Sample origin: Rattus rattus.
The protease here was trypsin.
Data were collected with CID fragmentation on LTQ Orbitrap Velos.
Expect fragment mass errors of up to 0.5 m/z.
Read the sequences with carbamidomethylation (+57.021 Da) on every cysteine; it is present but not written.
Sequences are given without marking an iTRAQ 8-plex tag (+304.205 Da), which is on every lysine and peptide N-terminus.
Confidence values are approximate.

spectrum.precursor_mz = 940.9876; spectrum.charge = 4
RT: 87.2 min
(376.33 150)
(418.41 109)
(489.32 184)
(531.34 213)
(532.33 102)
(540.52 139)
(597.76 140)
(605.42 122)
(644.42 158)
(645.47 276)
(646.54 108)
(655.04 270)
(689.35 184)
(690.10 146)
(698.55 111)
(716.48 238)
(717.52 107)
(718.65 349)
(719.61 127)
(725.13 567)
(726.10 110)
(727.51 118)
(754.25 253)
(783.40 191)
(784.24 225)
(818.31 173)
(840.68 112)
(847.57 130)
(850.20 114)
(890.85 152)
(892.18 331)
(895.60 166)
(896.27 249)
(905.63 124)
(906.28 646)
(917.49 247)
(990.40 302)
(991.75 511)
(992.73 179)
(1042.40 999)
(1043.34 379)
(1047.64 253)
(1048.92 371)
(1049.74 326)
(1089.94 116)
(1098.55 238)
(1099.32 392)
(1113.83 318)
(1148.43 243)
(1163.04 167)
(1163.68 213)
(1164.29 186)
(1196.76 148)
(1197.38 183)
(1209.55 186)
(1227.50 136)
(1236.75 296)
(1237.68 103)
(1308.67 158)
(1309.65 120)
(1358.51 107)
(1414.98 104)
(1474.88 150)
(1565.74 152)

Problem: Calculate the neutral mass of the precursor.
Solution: 3759.921 Da, calculated as (m/z − 1.00728) × 4.

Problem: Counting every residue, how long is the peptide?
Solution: Number of residues: 28.

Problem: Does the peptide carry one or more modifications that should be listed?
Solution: Yes - oxidation on M17.

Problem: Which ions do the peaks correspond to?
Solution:
- 727.51: y3
- 540.52: y6(2+)
- 754.25: y10(2+)
- 892.18: y12(2+)
- 991.75: y14(2+)
- 1042.40: y15(2+)
- 1098.55: y16(2+)
- 1148.43: y17(2+)
- 1227.50: y19(2+)
- 376.33: b1
- 489.32: b2
- 847.57: b5
- 1209.55: b8
- 1308.67: b9
- 1565.74: b12
- 890.85: b14(2+)
- 990.40: b16(2+)
- 1163.68: b19(2+)
- 905.63: y5-H2O
- 917.49: b6-NH3
- 718.65: y9(2+) or b4
- 1309.65: b9 iso1

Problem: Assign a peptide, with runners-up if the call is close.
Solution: ALTQESCDVSAVLTQAM[Oxidation]EALQDRPVLYK, 0.90

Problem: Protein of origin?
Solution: Conserved oligomeric Golgi complex subunit 6 (Cog6, Q68FP9, Rattus norvegicus), residues 236 to 263.

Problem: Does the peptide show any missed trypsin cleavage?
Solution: Count: 0.

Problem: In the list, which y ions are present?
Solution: y3, y6, y10, y12, y14, y15, y16, y17 and y19.

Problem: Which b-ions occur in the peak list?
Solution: b1, b2, b5, b8, b9, b12, b14, b16 and b19.